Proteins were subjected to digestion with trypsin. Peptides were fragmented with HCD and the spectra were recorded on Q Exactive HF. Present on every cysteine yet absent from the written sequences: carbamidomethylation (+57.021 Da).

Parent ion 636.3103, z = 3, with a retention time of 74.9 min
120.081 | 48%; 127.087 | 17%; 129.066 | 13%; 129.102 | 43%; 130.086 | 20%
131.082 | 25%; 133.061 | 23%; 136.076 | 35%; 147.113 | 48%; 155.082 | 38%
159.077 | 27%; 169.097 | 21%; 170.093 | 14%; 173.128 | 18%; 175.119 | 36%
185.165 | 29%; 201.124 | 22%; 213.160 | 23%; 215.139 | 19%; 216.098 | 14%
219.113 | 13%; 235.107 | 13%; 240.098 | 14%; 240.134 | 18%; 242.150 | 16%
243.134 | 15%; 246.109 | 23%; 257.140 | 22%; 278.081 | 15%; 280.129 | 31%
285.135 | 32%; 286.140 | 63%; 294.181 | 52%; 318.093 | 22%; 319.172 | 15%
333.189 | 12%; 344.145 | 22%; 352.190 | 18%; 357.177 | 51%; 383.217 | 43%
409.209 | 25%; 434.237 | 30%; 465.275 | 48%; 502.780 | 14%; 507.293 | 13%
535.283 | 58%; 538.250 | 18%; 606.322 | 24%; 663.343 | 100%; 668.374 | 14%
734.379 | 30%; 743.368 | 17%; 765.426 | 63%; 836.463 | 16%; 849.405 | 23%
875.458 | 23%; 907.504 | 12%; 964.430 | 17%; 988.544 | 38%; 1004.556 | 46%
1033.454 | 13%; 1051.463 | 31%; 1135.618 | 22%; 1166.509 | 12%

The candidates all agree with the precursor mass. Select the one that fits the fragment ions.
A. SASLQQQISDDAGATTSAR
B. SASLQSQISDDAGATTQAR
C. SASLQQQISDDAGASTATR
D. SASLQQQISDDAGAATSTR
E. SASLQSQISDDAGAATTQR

The answer is A. Matching b and y ions: 13 for A, 3 for B, 11 for C, 11 for D and 3 for E.

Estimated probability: 99%
Peak annotations: 663.343 y7, 535.283 y5, 175.119 y1, 1051.463 y11, 434.237 y4, 734.379 y8, 159.077 b2, 131.082 a2, 606.322 y6, 246.109 b3, 849.405 y9, 318.093 int SDD, 964.430 y10, 743.368 b7, 1033.454 y11-H2O, 333.189 y3